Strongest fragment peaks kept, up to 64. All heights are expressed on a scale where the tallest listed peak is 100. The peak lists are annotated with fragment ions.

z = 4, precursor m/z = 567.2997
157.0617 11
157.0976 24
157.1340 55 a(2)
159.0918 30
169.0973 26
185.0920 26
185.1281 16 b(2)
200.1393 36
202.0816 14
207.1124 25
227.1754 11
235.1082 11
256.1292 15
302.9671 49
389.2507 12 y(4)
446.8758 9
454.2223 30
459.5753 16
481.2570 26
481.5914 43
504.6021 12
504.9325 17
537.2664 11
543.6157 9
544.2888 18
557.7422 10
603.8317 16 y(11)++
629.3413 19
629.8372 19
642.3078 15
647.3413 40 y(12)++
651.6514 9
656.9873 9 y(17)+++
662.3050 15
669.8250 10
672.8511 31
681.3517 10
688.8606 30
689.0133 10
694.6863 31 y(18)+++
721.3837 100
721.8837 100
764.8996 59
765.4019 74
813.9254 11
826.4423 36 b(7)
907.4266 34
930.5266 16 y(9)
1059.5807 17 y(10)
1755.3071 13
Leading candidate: AIIRENEFSFEDNAIKGGKK
Conf.: 0.90
Molecular formula: C100H160N28O32
Calculated mass: 2265.1753 Da
Protein match: Chromodomain-helicase-DNA-binding protein 3 (CHD3, Q12873)
Protein's organism: Homo sapiens
Precursor neutral mass: 2265.170 Da
Residues the ladder does not order: A1-I2, R4-E7, D12-K16, G17-K20

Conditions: The sample was sourced from Homo sapiens. Protein cleavage by trypsin. Data were collected with HCD fragmentation on Q Exactive HF.